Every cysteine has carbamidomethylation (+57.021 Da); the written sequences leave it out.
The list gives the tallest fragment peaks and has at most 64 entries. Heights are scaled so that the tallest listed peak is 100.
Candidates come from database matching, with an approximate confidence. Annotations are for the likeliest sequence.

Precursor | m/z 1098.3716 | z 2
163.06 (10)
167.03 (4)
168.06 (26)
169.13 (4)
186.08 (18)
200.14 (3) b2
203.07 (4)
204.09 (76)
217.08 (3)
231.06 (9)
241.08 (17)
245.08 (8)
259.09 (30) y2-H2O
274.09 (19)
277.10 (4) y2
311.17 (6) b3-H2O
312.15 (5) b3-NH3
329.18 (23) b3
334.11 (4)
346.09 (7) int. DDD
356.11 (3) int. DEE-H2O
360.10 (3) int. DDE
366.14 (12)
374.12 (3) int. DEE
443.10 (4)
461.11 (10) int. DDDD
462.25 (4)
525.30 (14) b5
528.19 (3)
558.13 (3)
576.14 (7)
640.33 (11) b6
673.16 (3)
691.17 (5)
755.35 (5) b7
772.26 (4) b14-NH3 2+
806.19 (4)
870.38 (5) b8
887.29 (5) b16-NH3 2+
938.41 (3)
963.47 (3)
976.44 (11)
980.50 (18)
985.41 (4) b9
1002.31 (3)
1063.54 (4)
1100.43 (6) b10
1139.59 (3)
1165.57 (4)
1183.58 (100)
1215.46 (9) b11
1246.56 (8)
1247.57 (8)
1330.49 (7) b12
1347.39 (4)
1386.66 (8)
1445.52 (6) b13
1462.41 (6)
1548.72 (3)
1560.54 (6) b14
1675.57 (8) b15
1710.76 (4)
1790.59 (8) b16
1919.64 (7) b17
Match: KAEPVDDDDDDDDDDDEEE
Conf.: secure
Other candidates: none in contention
Mods: none
Molecular formula: C83H118N20O50
Precursor mass error: -0.9 ppm
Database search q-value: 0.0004
Neutral mass: 2194.729 Da
Cleavage: one end was not made by the enzyme
Residues whose order the peaks leave open: K1-A2, P4-V5

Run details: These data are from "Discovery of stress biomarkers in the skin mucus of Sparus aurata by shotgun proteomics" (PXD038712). The specimen is from Sparus aurata. Protease for the digest: trypsin. For these measurements the instrument was Q Exactive.